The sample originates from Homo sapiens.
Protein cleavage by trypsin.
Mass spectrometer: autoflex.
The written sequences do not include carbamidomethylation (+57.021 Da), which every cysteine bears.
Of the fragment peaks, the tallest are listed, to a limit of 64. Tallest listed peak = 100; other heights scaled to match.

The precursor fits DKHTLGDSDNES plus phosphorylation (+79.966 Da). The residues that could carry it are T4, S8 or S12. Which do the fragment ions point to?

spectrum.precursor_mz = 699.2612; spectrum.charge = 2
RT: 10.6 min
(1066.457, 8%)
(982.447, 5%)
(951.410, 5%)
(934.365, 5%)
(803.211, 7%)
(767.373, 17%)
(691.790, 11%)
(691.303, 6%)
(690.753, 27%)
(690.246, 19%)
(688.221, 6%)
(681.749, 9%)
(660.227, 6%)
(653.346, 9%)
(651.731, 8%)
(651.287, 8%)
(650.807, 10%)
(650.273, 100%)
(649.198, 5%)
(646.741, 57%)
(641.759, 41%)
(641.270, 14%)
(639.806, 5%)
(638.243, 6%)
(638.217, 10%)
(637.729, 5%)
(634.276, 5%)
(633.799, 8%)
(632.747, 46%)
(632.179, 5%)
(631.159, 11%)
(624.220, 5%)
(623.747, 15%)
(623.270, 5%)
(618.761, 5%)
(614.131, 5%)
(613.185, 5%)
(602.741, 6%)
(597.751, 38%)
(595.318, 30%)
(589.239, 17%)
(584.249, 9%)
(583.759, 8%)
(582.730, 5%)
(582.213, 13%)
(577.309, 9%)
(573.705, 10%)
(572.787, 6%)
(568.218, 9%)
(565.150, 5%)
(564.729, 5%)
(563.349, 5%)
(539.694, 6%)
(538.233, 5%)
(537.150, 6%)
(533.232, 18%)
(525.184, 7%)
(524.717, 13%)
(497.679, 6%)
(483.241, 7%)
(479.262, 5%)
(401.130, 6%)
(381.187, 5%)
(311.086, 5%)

A fit to b5+ at 595.318, y5+ at 631.159 and b7+ at 767.373 is obtained with S8 and not with T4. b11++ at 646.741 and b8+ at 934.365 will fit S8 but will not fit S12. S8 bears the modification, and the peptide is DKHTLGDS[Phospho]DNES.

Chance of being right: 0.99
Fragment annotation: y5+ (631.159), y7+ +GD (803.211), b3+ +DKH (381.187), b5+ +TL (595.318), b7+ +GD (767.373), b8+ +S[Phospho] (934.365), b11++ +DNE (646.741), y5-NH3+ (614.131), y11-H2O++ (632.747), b5-H2O+ (577.309), b9-H3PO4+ (951.410), b10-H3PO4++ (533.232), b10-NH3++ (573.705), b11-H3PO4++ (597.751), b11-H2O++ (637.729), precursor-H3PO4++ (650.273), precursor-NH3++ (690.753)